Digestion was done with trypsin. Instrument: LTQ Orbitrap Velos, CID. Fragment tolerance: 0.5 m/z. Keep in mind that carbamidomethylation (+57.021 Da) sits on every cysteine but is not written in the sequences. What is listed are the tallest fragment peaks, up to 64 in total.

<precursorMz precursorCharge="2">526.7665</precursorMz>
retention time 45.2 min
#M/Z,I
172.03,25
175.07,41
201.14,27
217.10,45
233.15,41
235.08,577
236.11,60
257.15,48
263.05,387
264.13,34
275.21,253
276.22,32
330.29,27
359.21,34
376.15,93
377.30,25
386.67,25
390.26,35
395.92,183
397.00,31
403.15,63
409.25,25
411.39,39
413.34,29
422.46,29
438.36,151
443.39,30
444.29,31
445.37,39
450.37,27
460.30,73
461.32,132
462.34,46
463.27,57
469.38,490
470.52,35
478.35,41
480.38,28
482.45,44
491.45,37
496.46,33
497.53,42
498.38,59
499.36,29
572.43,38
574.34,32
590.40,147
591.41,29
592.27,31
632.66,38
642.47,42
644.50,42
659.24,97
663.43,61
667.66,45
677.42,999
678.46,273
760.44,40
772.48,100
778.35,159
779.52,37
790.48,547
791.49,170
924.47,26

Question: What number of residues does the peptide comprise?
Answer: Residue count: 9.

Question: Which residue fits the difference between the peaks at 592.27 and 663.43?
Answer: The gap comes to 71.16. The residue that fits is alanine (A), residue mass 71.04.

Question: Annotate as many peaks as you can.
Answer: y_2 +KK 275.21 | y_3 +D 390.26 | y_4 +A 461.32 | y_5 +E 590.40 | y_6 +S 677.42 | y_7 +L 790.48 | y_7^2+ 395.92 | y_8^2+ +F 469.38 | b_2 +DF 263.05 | b_3 +L 376.15 | b_4 +S 463.27 | b_5 +E 592.27 | b_6 +A 663.43 | b_7 +D 778.35 | y_4-H2O 443.39 | y_4-NH3 444.29 | y_5-H2O 572.43 | y_7-H2O 772.48 | b_5-H2O 574.34 | b_7-H2O 760.44 | a_2 235.08 | b_3 13C 377.30 | y_4 13C 462.34 | y_5 13C 591.41 | y_6 13C 678.46 | b_7 13C 779.52 | y_7 13C 791.49

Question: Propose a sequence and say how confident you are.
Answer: DFLSEADKK
How sure: 0.99

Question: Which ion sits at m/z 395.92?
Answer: Ion: y_7^2+. m/z: 395.92. Corresponds to the last 7 residues (LSEADKK), charge 2+.

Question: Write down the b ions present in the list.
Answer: b2, b3, b4, b5, b6 and b7.